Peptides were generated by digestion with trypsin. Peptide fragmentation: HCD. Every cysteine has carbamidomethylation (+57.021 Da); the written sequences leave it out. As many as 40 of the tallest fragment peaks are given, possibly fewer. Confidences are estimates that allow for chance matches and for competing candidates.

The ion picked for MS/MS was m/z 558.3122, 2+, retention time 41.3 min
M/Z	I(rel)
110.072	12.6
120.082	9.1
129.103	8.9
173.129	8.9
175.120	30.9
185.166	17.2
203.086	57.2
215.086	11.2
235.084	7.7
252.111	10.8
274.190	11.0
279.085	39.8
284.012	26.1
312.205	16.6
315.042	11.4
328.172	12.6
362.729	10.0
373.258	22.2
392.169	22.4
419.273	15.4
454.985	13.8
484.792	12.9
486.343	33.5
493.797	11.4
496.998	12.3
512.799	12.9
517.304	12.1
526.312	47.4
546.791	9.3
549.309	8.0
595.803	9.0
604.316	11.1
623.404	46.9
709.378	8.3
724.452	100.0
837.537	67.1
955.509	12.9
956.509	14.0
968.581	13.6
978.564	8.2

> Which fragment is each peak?
110.072 [imm. H] | 175.120 [y1] | 215.086 [b2-CH4SO] | 274.190 [y2] | 279.085 [b2] | 312.205 [y5^2] | 328.172 [b3-CH4SO] | 362.729 [y6^2] | 373.258 [y3] | 392.169 [b3] | 419.273 [y7^2] | 484.792 [y8^2] | 486.343 [y4] | 526.312 [prec-CH4SO^2] | 549.309 [prec-H2O^2] | 623.404 [y5] | 724.452 [y6] | 837.537 [y7] | 968.581 [y8]

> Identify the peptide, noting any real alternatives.
M(ox)MLTHLVVR (confident, 98%)